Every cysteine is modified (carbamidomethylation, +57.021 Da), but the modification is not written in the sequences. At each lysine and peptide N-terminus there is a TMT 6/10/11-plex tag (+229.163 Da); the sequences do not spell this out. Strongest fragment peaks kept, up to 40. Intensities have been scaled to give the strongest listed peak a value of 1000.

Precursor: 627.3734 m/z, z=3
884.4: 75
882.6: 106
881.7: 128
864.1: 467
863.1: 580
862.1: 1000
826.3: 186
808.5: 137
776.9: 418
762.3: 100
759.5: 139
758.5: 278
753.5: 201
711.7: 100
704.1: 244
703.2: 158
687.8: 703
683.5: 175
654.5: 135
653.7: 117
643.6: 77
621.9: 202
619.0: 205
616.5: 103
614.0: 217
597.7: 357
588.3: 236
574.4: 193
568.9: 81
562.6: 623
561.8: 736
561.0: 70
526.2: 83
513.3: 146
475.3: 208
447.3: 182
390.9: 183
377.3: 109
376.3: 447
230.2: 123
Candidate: VMQVLNADAIVVK and a sodium ion in place of a proton (+21.982 Da), position not fixed by the fragments
Chance of being right: 0.90
Taxon: Homo sapiens
Marked peaks: y1 (376.3); y2 (475.3); y3 (574.4); y5 (758.5); y12^2+ (776.9); b3 (588.3); b8^2+ (561.8); b10^2+ (653.7); b11^2+ (703.2); b9^2+ or y9^2+ (597.7); y1 isotope (377.3); y5 isotope (759.5)

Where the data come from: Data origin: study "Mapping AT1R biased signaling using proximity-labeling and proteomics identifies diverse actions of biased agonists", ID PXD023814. This sample is of Homo sapiens origin. Sample details: material: cells (streptavidin-enriched proximity-labeled proteins); genotype: doxycycline-inducible AT1R-APEX overexpression; extract: biotin-streptavidin enrichment; method: TMT multiplexed labeling, Orbitrap. Cleavage enzyme: trypsin. Fragmentation type: CID. Expect fragment mass errors of up to 0.5 m/z.